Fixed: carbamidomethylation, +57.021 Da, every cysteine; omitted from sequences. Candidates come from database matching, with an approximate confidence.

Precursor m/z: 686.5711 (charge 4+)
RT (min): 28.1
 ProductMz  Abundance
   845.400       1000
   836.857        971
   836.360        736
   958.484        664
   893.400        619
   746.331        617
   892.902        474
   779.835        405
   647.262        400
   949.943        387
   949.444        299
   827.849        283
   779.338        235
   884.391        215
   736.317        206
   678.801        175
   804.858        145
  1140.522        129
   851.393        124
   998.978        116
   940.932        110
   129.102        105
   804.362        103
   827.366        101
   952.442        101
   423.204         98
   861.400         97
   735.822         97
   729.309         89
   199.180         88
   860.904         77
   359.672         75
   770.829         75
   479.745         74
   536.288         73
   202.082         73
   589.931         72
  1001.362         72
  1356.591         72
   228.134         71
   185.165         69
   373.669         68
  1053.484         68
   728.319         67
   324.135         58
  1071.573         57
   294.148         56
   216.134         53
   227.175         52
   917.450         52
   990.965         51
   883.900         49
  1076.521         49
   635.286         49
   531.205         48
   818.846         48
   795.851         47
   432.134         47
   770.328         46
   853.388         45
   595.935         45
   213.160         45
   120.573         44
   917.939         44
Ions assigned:
129.102 y1-H2O
185.165 VI-CO internal
199.180 IL-CO internal
202.082 SN internal
213.160 VI internal
216.134 b2
227.175 IL internal
228.134 LN internal
294.148 y2
324.135 b6²⁺
373.669 b7²⁺
423.204 b8²⁺
432.134 DSND internal
479.745 b9²⁺
536.288 y4
635.286 y11²⁺
647.262 b6
678.801 y12²⁺
728.319 b7-H2O
729.309 b7-NH3
735.822 y13²⁺
736.317 y13²⁺ iso1
746.331 b7
770.328 y14-H2O²⁺
770.829 y14-NH3²⁺
779.338 y14²⁺
779.835 y14²⁺ iso1
804.362 y15-CH4SO²⁺
804.858 y15-CH4SO²⁺ iso1
827.849 y15-NH3²⁺
836.360 y15²⁺
836.857 y15²⁺ iso1
845.400 b8
851.393 y7
860.904 y16-CH4SO²⁺
861.400 y16-CH4SO²⁺ iso1
883.900 y16-H2O²⁺
884.391 y16-NH3²⁺
892.902 y16²⁺
893.400 y16²⁺ iso1
917.450 y17-CH4SO²⁺
940.932 y17-NH3²⁺
949.444 y17²⁺
949.943 y17²⁺ iso1
952.442 y8
958.484 b9
998.978 y18²⁺
1053.484 y9
1071.573 b10
1076.521 y10-CH4SO
1140.522 y10
1356.591 y12
Candidate sequences:
1. SKDSNDVVILNSNSESTTGEENKM[Oxidation]K isolated at M+1 (confidence 75%)
2. SKDSNDVVILNSN[Deamidated]SESTTGEENKM[Oxidation]K (confidence 10%)
3. SKDSNDVVILN[Deamidated]SNSESTTGEENKM[Oxidation]K (confidence 5%)
Taxon: Caenorhabditis elegans

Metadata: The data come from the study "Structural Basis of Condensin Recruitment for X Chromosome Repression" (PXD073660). This one is from Caenorhabditis elegans. Conditions of this sample: treatment: BS3 cross-linking; dose: 0.5 mM BS3; extract: in-gel trypsin digest of cross-linked bands. enzyme=trypsin. Measurements were performed with Orbitrap Ascend as the instrument.